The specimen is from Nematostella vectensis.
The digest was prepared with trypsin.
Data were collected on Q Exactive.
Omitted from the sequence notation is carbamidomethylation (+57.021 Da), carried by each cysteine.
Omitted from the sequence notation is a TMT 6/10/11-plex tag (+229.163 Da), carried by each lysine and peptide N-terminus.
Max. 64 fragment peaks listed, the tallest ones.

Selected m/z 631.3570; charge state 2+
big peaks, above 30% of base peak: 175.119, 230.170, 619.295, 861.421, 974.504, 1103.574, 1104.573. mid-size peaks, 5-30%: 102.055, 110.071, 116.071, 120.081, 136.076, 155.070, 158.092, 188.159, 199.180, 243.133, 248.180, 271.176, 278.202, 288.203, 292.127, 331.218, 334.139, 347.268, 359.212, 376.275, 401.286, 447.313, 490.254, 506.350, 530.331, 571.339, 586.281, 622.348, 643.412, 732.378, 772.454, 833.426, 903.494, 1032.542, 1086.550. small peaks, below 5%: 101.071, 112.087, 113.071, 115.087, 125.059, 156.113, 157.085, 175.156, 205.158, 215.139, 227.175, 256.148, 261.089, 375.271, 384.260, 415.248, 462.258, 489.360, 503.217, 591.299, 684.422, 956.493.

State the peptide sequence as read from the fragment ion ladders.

In neutral form, the 2+ precursor at m/z 631.3570 has a mass of 1260.699 Da.

y series, read from the C-terminus, starting from water plus a proton (19.018):
y1 175.119: +156.101 = R
y2 288.203: +113.084 = L/I
y3 401.286: +113.083 = L/I
y4 530.331: +129.045 = E
y5 643.412: +113.081 = L/I
y6 772.454: +129.042 = E
y7 903.494: +131.040 = M
Step from the final y ion to the whole peptide (MH+): 358.21 = E with the terminal +229.16

b ladder, read from the N-terminal end, beginning with a proton (1.007):
b1 359.212: +358.205 = E with the terminal +229.16
b2 490.254: +131.042 = M
b3 619.295: +129.041 = E
b4 732.378: +113.083 = L/I
b5 861.421: +129.043 = E
b6 974.504: +113.083 = L/I
Gap from the last b ion to MH+ - H2O: 269.19 = possibly L/I + R (order not shown)

matched_peptide = EMELELIR; calculated_mass = 1260.695 Da. The masses do not tell L from I, so that choice is not read from the ladders.

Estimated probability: 99%
Peak labels:
* 102.06 = Imm-E
* 112.09 = Imm-R-NH3
* 158.09 = y1-NH3
* 175.12 = y1
* 199.18 = internal-LI-CO
* 215.14 = internal-EL-CO
* 227.18 = internal-LI
* 230.17 = tag ion
* 243.13 = internal-EL
* 261.09 = internal-ME
* 271.18 = y2-NH3
* 288.20 = y2
* 331.22 = a1
* 359.21 = b1
* 384.26 = y3-NH3
* 401.29 = y3
* 462.26 = a2
* 490.25 = b2
* 503.22 = internal-MELE
* 530.33 = y4
* 591.30 = a3
* 619.30 = b3
* 622.35 = precursor-H2O^2
* 643.41 = y5
* 732.38 = b4
* 772.45 = y6
* 833.43 = a5
* 861.42 = b5
* 903.49 = y7
* 956.49 = b6-H2O
* 974.50 = b6